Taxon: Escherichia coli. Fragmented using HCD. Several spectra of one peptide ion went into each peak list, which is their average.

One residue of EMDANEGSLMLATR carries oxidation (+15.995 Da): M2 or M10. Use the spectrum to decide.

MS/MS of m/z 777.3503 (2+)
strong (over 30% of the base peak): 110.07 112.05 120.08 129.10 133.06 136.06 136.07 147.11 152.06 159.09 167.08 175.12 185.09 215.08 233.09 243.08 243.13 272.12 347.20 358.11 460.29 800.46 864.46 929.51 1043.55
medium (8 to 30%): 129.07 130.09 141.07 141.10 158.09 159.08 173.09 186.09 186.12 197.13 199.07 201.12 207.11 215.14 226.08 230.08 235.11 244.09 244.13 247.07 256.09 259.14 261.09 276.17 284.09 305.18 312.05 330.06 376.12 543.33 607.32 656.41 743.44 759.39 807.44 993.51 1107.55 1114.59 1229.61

y8 at 864.46, y9 at 993.51 and y10 at 1107.55: consistent with M10, not with M2. The location is M10: EMDANEGSLM(+15.99)LATR.

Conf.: firm
Fragment ions: y1 = 175.12 | y2 = 276.17 | y3 = 347.20 | y4 = 460.29 | y5 = 607.32 | y7 = 807.44 | y8 = 864.46 | y9 = 993.51 | y10 = 1107.55 | b2 = 261.09 | b3 = 376.12 | y1-NH3 = 158.09 | y2-NH3 = 259.14 | y5-CH4SO = 543.33 | y6-CH4SO = 656.41 | y7-CH4SO = 743.44 | y8-CH4SO = 800.46 | y9-CH4SO = 929.51 | y10-CH4SO = 1043.55 | y11-CH4SO = 1114.59 | y12-CH4SO = 1229.61 | b2-H2O = 243.08 | b3-H2O = 358.11 | a2 = 233.09